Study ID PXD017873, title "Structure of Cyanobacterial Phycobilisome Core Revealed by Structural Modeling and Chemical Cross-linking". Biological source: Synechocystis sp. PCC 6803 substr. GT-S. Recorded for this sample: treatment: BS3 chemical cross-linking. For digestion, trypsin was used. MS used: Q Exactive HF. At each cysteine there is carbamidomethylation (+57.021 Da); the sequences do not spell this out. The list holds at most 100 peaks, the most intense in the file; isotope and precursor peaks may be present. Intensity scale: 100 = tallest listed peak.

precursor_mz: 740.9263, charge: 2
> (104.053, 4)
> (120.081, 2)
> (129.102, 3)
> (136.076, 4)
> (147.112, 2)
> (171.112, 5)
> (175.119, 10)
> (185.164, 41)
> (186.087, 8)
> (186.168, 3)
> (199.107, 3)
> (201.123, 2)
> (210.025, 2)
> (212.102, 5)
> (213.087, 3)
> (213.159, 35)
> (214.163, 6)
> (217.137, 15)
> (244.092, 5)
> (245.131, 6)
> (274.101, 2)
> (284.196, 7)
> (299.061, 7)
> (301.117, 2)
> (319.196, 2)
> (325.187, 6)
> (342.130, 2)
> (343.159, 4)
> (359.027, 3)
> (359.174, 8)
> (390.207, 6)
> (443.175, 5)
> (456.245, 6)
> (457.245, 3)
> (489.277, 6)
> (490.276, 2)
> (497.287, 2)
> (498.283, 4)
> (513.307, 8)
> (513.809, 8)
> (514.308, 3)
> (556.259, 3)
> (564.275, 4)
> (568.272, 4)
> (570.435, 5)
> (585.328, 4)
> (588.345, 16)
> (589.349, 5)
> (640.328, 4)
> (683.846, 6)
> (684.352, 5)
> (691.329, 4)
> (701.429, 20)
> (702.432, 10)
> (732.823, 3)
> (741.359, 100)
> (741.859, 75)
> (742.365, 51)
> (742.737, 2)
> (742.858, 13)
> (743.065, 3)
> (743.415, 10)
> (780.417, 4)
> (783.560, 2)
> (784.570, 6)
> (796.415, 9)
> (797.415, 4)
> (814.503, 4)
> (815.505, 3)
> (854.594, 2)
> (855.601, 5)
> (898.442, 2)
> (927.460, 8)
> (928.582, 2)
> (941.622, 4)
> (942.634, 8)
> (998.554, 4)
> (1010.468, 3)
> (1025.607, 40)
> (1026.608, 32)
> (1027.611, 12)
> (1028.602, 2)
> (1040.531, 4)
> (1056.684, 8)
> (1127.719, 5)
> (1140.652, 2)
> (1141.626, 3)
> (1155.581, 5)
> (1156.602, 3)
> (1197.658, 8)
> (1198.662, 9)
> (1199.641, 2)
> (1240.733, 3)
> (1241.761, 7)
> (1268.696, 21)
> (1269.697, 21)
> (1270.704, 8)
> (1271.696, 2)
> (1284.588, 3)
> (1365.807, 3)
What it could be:
1) IVAGDPNIIVVNTR: 99%
Molecular formula: C65H113N19O20
Error: -1.9 ppm
Share of listed intensity explained: 43%
Taxon: Synechocystis sp.
Precursor neutral mass: 1479.838 Da
Order not fixed by the main ion series: I1-V2, G4-D5, P6-I8, N12-T13
Fragment assignments: 171.112 [int VA], 175.119 [y1], 185.164 [a2], 186.168 [a2 M+1], 212.102 [int PN], 213.087 [int DP], 213.159 [b2], 214.163 [b2 M+1], 244.092 [int AGD], 284.196 [b3], 325.187 [int PNI], 343.159 [int VAGD], 390.207 [y3], 456.245 [b5], 457.245 [b5 M+1], 489.277 [y4], 490.276 [y4 M+1], 513.307 [y9++], 513.809 [y9++ M+1], 514.308 [y9++ M+2], 588.345 [y5], 589.349 [y5 M+1], 701.429 [y6], 702.432 [y6 M+1], 780.417 [b8], 1025.607 [y9], 1026.608 [y9 M+1], 1027.611 [y9 M+2], 1197.658 [y11], 1198.662 [y11 M+1], 1268.696 [y12], 1269.697 [y12 M+1], 1270.704 [y12 M+2]